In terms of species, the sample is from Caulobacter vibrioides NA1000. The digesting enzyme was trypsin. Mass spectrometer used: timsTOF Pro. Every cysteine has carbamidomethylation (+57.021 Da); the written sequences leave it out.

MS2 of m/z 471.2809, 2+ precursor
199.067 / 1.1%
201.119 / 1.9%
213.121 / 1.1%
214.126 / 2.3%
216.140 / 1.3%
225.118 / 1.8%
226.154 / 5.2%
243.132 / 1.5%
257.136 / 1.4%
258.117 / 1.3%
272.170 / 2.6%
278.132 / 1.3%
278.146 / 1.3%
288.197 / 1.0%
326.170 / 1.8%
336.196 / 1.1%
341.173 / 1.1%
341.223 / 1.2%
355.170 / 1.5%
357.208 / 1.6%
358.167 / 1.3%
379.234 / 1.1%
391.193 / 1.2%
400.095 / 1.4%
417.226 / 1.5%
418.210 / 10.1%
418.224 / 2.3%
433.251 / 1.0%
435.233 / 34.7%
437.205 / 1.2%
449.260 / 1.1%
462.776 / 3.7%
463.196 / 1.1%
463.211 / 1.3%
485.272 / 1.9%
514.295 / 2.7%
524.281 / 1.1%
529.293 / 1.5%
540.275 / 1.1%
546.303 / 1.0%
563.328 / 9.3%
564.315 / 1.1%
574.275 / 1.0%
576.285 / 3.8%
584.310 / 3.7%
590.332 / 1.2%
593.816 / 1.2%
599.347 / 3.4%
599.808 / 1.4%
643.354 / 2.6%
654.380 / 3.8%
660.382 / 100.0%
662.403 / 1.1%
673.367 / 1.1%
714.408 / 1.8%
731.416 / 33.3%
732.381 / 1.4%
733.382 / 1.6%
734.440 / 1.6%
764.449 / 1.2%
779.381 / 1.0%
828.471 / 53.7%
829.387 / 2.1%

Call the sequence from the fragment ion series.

The precursor is at m/z 471.2809, its charge is 2+, and its neutral mass is 940.547 Da.

The y-ion series, read from the C-terminus, with a start of 19.018 (water plus a proton):
y(n) 435.233: +416.215 = an unread stretch
y(n) 563.328: +128.095 = K
y(n) 660.382: +97.054 = P
y(n) 731.416: +71.034 = A
y(n) 828.471: +97.055 = P
How far from the last y ion to MH+? 113.08 = L/I

Sequence with mass gaps: LPAPK[416.215 Da]. Each L may be isoleucine.

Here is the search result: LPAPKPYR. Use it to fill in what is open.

416.215 = PYR (calculated 416.217)
Total: 940.549 Da calculated, 940.547 Da from the precursor.

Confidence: 99%
Peak identities: 226.154 -> int(PK); 379.234 -> b4; 417.226 -> y3-H2O; 418.210 -> y3-NH3; 435.233 -> y3; 546.303 -> y4-NH3; 563.328 -> y4; 643.354 -> y5-NH3; 660.382 -> y5; 731.416 -> y6; 828.471 -> y7